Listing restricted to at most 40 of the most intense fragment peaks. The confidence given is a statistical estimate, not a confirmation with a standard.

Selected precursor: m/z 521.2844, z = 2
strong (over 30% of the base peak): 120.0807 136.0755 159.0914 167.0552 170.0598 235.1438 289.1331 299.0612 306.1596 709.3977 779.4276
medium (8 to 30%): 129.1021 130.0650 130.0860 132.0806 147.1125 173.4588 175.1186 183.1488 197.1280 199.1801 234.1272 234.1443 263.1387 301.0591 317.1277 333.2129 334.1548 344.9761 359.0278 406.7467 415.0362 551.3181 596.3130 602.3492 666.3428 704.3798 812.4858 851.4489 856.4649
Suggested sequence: YVLDFSAVK (0.99)
Modified residues: none
Formula: C50H76N10O14
Theoretical neutral mass: 1040.5542 Da
Precursor error: -0.0 ppm
Matched intensity: 32%
Cleavages seen: 4 of 8
Annotated peaks: 136.0755 [imm Y] | 235.1438 [a2] | 779.4276 [y7] | 120.0807 [imm F] | 147.1125 [y1] | 129.1021 [y1-18] | 263.1387 [b2] | 551.3181 [y5] | 666.3428 [y6] | 130.0860 [y1-17]

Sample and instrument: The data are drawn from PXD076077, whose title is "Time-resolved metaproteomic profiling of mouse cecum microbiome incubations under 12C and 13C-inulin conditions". Proteins were proteolysed with trypsin. The spectra come from Orbitrap Fusion, and fragmentation was by HCD.